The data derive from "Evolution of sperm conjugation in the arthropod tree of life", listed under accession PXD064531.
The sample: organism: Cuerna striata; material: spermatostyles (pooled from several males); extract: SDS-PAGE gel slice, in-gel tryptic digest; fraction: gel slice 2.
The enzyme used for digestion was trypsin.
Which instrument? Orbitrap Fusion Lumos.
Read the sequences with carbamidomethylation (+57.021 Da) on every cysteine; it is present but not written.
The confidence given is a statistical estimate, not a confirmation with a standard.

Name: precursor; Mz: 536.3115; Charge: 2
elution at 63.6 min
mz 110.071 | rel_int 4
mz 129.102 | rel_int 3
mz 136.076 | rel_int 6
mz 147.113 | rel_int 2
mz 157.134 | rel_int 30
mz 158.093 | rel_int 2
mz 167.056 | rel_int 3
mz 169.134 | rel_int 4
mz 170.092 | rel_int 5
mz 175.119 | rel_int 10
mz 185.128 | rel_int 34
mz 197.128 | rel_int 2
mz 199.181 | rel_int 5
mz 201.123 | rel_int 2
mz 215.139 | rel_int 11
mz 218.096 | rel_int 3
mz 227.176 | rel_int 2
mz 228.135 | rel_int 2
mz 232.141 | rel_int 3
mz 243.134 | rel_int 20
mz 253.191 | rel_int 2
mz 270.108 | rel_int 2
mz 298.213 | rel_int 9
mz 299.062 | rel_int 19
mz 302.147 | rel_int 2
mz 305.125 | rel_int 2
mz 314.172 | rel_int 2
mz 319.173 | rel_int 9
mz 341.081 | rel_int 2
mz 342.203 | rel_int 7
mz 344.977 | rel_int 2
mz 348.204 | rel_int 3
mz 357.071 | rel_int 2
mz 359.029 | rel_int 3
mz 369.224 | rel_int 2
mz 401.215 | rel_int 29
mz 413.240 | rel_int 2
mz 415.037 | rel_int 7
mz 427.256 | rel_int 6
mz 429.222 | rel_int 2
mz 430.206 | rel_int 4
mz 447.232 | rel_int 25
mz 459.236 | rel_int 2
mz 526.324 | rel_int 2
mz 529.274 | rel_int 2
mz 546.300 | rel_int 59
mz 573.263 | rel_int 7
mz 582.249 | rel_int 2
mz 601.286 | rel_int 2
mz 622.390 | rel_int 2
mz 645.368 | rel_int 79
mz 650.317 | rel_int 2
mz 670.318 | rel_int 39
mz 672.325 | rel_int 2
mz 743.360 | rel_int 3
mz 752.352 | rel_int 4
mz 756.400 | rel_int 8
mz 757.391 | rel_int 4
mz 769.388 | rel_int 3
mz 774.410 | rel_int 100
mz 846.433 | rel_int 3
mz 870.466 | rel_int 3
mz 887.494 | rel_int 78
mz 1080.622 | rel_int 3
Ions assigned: 175.119: y1 +R, 232.141: y2 +G, 319.173: y3 +S, 447.232: y4 +Q, 546.300: y5 +V, 645.368: y6 +V, 774.410: y7 +E, 887.494: y8 +L, 185.128: b2 +AL, 298.213: b3 +L, 427.256: b4 +E, 526.324: b5 +V, 158.093: y1-17, 302.147: y3-17, 429.222: y4-18, 430.206: y4-17, 529.274: y5-17, 756.400: y7-18, 757.391: y7-17, 870.466: y8-17, 157.134: a2, 199.181: internal-LL-28, 215.139: internal-LE-28, 227.176: internal-LL, 228.135: internal-VQ, 243.134: internal-LE, 342.203: internal-LEV
What it could be:
1. ALLEVVQSGR, probability 0.99
Mods: none | Error: +0.0 ppm | Bonds covered: 8 of 9 | Observed mass: 1070.608 Da | Order not shown by the fragments: A1-L2